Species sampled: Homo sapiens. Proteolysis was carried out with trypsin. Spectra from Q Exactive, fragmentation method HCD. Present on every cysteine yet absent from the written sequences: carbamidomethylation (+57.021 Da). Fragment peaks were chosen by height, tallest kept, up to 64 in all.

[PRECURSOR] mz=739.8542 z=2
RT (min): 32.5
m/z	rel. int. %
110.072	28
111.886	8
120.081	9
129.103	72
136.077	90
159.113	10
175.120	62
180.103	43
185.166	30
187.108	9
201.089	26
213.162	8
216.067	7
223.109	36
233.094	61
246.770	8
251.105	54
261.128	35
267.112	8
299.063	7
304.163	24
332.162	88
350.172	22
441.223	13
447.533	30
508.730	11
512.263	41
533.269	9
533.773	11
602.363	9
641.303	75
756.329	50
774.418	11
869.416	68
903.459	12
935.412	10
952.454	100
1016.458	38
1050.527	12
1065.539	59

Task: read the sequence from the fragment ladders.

The precursor m/z of 739.8542 at charge 2+ translates to a neutral mass of 1477.694 Da.

y ladder as read from the C-terminus, with water plus a proton (19.018) as the base:
y1 175.120: +156.102 = R
y2 304.163: +129.043 = E
y3 441.223: +137.060 = H
y4 512.263: +71.040 = A
y5 641.303: +129.040 = E
y6 756.329: +115.026 = D
y7 869.416: +113.087 = L/I
y8 1016.458: +147.042 = M(+15.99)
Last y ion to MH+: 462.24 = residues left unassigned

b series, N-terminal residue first, counted from a proton (1.007):
b2 251.105: +250.098 = a gap, perhaps S + Y
b3 350.172: +99.067 = V

Across the two ladders, b 350.172 to the complement of y 1016.458: 113.08 = L/I

From these steps alone: (250.098 Da)VLM(ox)LDEAHER. Each L may be isoleucine.

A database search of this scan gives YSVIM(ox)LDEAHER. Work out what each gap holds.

YS accounts for the 250.098 gap (calc. 250.095).
The peptide's calculated mass is 1477.687 Da.

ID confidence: firm
Peaks accounted for: imm. H 110.072; imm. Y 136.077; int. SV-CO 159.113; y1 175.120; int. VI-CO 185.166; int. SV 187.108; int. EA 201.089; int. VI 213.162; a2 223.109; b2-H2O 233.094; b2 251.105; int. IM(ox) 261.128; int. HE 267.112; y2 304.163; b3-H2O 332.162; b3 350.172; y3 441.223; y8++ 508.730; y4 512.263; y5 641.303; y6 756.329; y7 869.416; y8-CH4SO 952.454; y8 1016.458; y9-CH4SO 1065.539